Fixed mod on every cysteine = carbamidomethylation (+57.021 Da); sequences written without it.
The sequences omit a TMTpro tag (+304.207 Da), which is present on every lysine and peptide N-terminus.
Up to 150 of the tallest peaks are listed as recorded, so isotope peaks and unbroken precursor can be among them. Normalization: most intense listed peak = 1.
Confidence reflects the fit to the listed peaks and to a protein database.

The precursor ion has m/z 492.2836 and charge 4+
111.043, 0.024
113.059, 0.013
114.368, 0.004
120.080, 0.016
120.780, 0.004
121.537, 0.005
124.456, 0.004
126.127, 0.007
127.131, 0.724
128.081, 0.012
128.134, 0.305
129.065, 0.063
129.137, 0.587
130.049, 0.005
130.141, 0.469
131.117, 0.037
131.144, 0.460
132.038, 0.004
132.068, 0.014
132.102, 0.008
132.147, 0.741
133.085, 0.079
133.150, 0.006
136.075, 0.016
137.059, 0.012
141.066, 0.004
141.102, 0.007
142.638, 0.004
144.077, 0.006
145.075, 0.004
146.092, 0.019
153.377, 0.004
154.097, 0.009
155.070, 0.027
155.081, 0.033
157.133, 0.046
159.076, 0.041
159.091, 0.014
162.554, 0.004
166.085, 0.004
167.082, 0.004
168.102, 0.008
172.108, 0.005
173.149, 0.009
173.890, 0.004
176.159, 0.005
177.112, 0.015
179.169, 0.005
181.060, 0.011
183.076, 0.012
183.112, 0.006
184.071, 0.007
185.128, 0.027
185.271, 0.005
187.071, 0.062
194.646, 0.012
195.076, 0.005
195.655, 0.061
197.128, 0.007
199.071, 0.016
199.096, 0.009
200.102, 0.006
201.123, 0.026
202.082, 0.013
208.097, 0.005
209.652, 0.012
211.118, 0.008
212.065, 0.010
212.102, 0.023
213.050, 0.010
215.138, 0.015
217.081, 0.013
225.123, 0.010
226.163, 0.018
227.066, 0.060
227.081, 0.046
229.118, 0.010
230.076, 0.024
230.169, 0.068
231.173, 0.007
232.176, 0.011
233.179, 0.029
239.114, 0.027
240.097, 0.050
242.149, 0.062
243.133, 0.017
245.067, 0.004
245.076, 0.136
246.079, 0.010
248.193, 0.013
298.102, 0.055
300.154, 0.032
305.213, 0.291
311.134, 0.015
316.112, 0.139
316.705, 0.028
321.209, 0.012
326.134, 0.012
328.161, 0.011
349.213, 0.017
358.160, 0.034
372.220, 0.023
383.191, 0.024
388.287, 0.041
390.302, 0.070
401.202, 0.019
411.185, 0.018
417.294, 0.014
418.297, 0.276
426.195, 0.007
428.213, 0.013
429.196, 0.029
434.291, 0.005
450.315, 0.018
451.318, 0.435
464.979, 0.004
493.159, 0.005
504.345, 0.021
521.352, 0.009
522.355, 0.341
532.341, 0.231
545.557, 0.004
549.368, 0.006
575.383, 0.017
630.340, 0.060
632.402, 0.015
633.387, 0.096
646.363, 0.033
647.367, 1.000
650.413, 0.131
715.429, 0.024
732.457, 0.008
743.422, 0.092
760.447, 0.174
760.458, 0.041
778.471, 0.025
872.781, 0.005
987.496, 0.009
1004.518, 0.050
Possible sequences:
* LNDLEDALQQAK (99%)
Modified residues: only the fixed ones; Calculated mass: 1965.1028 Da; Matched intensity: 85%; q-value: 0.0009; Protein: Keratin, type II cytoskeletal 1 (KRT1, P04264); Position in protein: 444-455; Organism: Homo sapiens; Measured neutral mass: 1965.105 Da; Order taken from the database: E5-D6, A7-L8
Labelled peaks: 451.318 (y_1), 226.163 (y_1^2+), 522.355 (y_2), 650.413 (y_3), 778.471 (y_4), 418.297 (b_1), 532.341 (b_2), 647.367 (b_3), 760.447 (b_4), 1004.518 (b_6), 434.291 (y_1-NH3), 632.402 (y_3-H2O), 633.387 (y_3-NH3), 760.458 (y_4-H2O), 630.340 (b_3-NH3), 743.422 (b_4-NH3), 987.496 (b_6-NH3), 390.302 (a_1), 504.345 (a_2), 732.457 (a_4), 157.133 (AL-CO internal), 159.076 (DA-CO internal), 172.108 (QA-CO internal), 185.128 (AL internal), 187.071 (DA internal), 200.102 (QA internal), 201.123 (DL-CO internal), 202.082 (ND-CO internal), 215.138 (LE-CO internal), 217.081 (ED-CO internal), 225.123 (LE-H2O internal), 227.066 (ED-H2O internal), 229.118 (DL internal), 230.076 (ND internal), 242.149 (LQ internal), 243.133 (LE internal), 245.076 (ED internal), 298.102 (EDA-H2O internal), 300.154 (DAL internal), 316.112 (EDA internal), 328.161 (QQA internal), 358.160 (DLE internal), 428.213 (DALQ internal), 429.196 (LEDA internal), 305.213 (cleaved tag), 126.127 (reporter ion), 127.131 (reporter ion), 128.134 (reporter ion), 129.137 (reporter ion), 130.141 (reporter ion), 131.144 (reporter ion), 132.147 (reporter ion), 133.150 (reporter ion), 246.079 (ED internal iso1)

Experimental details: Sample from Rattus norvegicus. Sample conditions: material: primary neurons. Digest: trypsin. Tandem mass spectra were obtained on Orbitrap Exploris 480. Fragments with a clear isotope pattern were recalculated as singly charged ions.